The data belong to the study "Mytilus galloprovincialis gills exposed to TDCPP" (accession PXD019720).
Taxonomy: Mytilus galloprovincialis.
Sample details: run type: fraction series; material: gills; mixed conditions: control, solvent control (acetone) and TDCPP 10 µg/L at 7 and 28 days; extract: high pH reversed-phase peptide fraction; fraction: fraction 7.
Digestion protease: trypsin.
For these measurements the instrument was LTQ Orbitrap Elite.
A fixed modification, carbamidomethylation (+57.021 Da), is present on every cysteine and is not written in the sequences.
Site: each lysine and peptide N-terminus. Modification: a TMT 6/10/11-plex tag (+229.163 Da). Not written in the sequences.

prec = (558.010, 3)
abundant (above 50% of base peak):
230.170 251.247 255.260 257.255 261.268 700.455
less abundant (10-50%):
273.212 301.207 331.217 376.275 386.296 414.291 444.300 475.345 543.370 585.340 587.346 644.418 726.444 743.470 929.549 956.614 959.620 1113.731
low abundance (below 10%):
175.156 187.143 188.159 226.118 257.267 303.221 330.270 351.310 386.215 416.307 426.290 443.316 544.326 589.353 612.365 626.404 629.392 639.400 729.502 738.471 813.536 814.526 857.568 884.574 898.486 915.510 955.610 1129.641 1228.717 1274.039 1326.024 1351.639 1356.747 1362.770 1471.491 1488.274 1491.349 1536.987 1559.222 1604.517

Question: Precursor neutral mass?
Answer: The neutral mass is 1671.008 Da, from (m/z − 1.00728) × 3.

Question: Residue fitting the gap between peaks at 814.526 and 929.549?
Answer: The separation is 115.023, consistent with aspartate (D) at residue mass 115.027.

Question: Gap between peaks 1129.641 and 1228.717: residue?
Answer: A residue mass of 99.068, that of valine (V), matches the observed gap of 99.076.

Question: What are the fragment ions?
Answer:
376.275 y1+
743.470 y4+
915.510 y6+
1129.641 y8+
1228.717 y9+
331.217 b1+
444.300 b2+
543.370 b3+
644.418 b4+
814.526 b6+
929.549 b7+
629.392 y3-NH3+
726.444 y4-NH3+
898.486 y6-NH3+
426.290 b2-H2O+
626.404 b4-H2O+
303.221 a1+
416.307 a2+
230.170 whole tag

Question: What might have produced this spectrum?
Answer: TIVTIGDPNRK, 99%

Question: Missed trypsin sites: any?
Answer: 1 (after R10).

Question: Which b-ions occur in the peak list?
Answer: b1, b2, b3, b4, b6 and b7.

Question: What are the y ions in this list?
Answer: y1, y4, y6, y8 and y9.